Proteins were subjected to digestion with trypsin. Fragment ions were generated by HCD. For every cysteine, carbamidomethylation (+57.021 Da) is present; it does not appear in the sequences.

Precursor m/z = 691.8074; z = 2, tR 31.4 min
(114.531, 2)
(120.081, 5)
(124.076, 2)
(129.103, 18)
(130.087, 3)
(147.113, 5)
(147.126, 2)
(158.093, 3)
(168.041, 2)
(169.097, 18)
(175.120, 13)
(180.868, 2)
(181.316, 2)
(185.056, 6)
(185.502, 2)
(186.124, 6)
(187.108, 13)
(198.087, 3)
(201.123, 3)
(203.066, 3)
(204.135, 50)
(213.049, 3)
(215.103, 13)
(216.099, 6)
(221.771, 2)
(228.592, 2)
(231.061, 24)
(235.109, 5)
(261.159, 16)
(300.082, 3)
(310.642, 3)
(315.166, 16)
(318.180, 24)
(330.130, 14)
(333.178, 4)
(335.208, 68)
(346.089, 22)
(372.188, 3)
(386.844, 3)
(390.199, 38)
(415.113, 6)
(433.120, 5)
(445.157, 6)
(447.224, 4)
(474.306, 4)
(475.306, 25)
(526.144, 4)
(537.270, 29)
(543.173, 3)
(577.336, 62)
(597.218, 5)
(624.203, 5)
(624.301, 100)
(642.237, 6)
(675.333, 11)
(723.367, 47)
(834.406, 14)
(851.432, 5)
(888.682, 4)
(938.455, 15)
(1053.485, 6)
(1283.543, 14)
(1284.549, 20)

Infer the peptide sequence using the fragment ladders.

Since the precursor at m/z 691.8074 has charge 2+, its neutral mass is 1381.600 Da.

The y series is read from the C-terminus and starts from water plus a proton (19.018):
y1 147.113: +128.095 = K
y2 204.135: +57.022 = G
y3 333.178: +129.043 = E
y4 390.199: +57.021 = G
y5 537.270: +147.071 = F
y6 624.301: +87.031 = S
y7 723.367: +99.066 = V
y8 851.432: +128.065 = Q
y9 938.455: +87.023 = S
y10 1053.485: +115.030 = D
y12 1283.543: +230.058 = maybe D + D
From the final y ion to the full peptide (MH+): 99.06 = V

b series from the N-terminal end, starting value H+ (1.007):
b2 215.103: +214.096 = a gap consistent with D + V
b3 330.130: +115.027 = D
b4 445.157: +115.027 = D

b 215.103 plus y 1283.543 differs from the neutral mass plus two protons by 115.03 = maybe D

The steps fix V{115.03}DDSQVSFGEGK, where a mass stands for residues that they leave open.

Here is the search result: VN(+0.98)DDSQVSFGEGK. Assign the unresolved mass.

115.03: N(+0.98), 115.027 by calculation
Total: 1381.600 Da calculated, 1381.600 Da from the precursor.

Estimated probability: 0.99
Annotation:
147.113 y1
204.135 y2
333.178 y3
390.199 y4
537.270 y5
624.301 y6
723.367 y7
851.432 y8
938.455 y9
1053.485 y10
1283.543 y12
215.103 b2
330.130 b3
445.157 b4
129.103 y1-18
130.087 y1-17
186.124 y2-18
315.166 y3-18
372.188 y4-18
834.406 y8-17
642.237 b6-18
187.108 a2
185.056 int(DS-18)
198.087 int(SQ-18)
203.066 int(DS)
216.099 int(SQ)
231.061 int(N(+0.98)D)
235.109 int(SF)
346.089 int(N(+0.98)DD)
433.120 int(N(+0.98)DDS)
120.081 immonium F
1284.549 y12+i